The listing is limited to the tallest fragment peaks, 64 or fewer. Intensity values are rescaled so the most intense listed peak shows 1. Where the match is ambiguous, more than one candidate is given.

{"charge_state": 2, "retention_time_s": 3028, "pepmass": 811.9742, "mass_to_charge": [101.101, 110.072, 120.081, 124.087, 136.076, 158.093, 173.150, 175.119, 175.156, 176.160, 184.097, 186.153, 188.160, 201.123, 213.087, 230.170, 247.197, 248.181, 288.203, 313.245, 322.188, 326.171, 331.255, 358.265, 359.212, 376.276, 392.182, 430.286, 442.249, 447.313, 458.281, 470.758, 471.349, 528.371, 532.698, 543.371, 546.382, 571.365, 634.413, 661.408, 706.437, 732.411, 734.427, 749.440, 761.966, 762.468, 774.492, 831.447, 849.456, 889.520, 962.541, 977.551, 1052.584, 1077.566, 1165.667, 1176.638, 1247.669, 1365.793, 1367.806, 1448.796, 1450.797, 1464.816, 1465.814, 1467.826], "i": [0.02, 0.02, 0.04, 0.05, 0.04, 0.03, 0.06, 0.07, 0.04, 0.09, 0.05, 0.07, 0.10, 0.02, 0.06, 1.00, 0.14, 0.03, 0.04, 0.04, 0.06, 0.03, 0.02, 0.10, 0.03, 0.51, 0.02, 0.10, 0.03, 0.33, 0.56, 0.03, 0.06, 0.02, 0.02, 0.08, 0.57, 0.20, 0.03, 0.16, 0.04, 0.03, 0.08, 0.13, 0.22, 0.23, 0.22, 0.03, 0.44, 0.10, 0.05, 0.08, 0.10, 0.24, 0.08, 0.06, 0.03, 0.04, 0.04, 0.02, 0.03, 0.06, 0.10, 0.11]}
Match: (tmt)-K(succ)LYDIDVAK(tmt)
Conf.: good
Modified residues: a TMT 6/10/11-plex tag on the N-terminus, succinylation on K1 and a TMT 6/10/11-plex tag on K9
Molecular formula: C69[13C]8H125N13[15N]2O22
Calculated mass: 1621.9333 Da
Error: +0.4 ppm
Matched intensity: 69%
Cleavages seen: 8 of 8
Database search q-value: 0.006
Organism: Mus musculus
Observed mass: 1621.934 Da
Residues whose order the peaks leave open: none
Annotation: {"y1 +K(tmt)": 376.276, "y2 +A": 447.313, "y3 +V": 546.382, "y4 +D": 661.408, "y5 +I": 774.492, "y6 +D": 889.520, "y7 +Y": 1052.584, "y8 +L": 1165.667, "b1 +(tmt)-K(succ)": 458.281, "b2 +L": 571.365, "b3 +Y": 734.427, "b4 +D": 849.456, "b5 +I": 962.541, "b6 +D": 1077.566, "b7 +V": 1176.638, "b8 +A": 1247.669, "y1-H2O": 358.265, "y3-H2O": 528.371, "b4-H2O": 831.447, "a1": 430.286, "a2": 543.371, "a3": 706.437, "int. LYD": 392.182, "imm Y": 136.076, "whole tag": 230.170}

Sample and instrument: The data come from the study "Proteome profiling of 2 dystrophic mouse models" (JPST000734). The sample originates from Mus musculus. Sample conditions: strain: C57BL/6 background; material: tibialis anterior muscle; health: mixed: healthy and Duchenne muscular dystrophy models; time: 16 weeks of age; multiplexed genotypes: wild type, mdx, mdx52 (3 mice each); fraction: IEF fraction 21. The digestion used trypsin. These are HCD spectra acquired on Q Exactive.